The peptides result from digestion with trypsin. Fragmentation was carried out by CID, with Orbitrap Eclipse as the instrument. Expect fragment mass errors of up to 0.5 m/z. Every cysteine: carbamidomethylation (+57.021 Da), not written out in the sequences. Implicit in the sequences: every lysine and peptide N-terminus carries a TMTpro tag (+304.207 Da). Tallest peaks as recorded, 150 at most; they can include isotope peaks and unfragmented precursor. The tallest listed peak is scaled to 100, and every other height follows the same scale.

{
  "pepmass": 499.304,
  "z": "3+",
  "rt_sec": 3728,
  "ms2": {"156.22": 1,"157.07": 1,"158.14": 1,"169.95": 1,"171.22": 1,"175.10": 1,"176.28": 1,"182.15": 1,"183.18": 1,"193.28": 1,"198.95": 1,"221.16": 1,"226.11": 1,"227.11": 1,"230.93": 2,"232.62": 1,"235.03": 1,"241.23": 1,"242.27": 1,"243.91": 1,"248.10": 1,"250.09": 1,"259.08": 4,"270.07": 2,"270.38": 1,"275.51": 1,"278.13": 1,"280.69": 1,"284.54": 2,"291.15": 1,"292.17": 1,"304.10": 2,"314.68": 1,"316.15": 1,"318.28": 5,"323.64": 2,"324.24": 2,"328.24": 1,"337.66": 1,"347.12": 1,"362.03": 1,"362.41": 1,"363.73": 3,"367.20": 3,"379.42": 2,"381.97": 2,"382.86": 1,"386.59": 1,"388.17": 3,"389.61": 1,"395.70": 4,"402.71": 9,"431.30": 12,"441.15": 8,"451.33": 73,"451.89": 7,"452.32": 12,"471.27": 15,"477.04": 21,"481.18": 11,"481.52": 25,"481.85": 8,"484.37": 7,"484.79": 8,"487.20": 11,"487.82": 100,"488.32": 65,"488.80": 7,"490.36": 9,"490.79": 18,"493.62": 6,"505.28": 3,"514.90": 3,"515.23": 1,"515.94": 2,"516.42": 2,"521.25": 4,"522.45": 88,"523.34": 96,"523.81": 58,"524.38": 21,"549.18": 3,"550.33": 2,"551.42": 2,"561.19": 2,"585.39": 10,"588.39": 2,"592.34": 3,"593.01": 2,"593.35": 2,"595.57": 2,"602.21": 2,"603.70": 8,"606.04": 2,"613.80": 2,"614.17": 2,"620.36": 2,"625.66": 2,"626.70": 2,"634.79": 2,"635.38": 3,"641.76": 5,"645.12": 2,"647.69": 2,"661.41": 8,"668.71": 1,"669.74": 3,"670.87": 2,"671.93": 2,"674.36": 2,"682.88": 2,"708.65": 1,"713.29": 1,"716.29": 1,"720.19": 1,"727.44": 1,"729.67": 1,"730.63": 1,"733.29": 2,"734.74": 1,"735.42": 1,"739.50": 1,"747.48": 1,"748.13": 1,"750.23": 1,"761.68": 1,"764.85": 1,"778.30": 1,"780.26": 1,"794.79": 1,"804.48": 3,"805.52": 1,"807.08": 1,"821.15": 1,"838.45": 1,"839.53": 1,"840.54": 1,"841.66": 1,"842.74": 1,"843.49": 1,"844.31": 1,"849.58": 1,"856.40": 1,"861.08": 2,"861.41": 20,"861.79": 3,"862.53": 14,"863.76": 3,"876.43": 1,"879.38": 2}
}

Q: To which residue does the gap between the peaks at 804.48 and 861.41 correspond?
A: The gap comes to 56.93. The residue that fits is glycine (G), residue mass 57.02.

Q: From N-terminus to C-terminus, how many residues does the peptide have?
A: It contains 9 residues.

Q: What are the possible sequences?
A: EAIDAGIAK
Confidence in the match: almost certain

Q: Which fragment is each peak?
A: 487.82 b7++; 523.34 b8++; 522.45 y2+; 451.33 y1+; 861.41 b6+; 487.20 b2-H2O+ or y7-H2O++; 402.71 b5++; 318.28 y3++; 635.38 y3+; 367.20 b4++; 505.28 b2+; 804.48 b5+; 805.52 b5+ isotope

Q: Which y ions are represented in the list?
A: y1, y2 and y3.

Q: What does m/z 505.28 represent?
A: At m/z 505.28 the ion is b2+, which denotes the first 2 residues (EA), charge 1+.

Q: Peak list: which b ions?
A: b2, b4, b5, b6, b7 and b8.